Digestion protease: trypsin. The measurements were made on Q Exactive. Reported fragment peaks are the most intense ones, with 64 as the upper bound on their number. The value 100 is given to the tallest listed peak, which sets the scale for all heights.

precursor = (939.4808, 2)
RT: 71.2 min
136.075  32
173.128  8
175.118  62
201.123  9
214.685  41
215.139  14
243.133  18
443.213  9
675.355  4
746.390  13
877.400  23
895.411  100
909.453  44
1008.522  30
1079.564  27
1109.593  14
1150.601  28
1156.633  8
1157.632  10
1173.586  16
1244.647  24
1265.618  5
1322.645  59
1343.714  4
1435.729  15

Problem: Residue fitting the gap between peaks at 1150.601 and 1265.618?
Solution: Between the peaks lies a gap of 115.017, matching aspartate (D), for which the residue mass is 115.027.

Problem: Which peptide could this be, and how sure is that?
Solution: IEEALGDAAVYAGAGAFPR
Assignment confidence: strong, 90%
Next best: n/a

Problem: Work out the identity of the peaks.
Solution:
| m/z | ion |
|---|---|
| 136.075 | imm. Y |
| 175.118 | y1 |
| 215.139 | a2 |
| 243.133 | b2 |
| 443.213 | b4 |
| 675.355 | y7 |
| 746.390 | y8 |
| 909.453 | y9 |
| 1008.522 | y10 |
| 1079.564 | y11 |
| 1150.601 | y12 |
| 1265.618 | y13 |
| 1322.645 | y14 |
| 1435.729 | y15 |

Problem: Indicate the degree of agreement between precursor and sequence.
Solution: The error is +8.0 ppm, given a calculated m/z of 939.4732.

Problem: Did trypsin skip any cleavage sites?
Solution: None.

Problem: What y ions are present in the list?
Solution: y1, y7, y8, y9, y10, y11, y12, y13, y14 and y15.

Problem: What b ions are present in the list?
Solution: b2 and b4.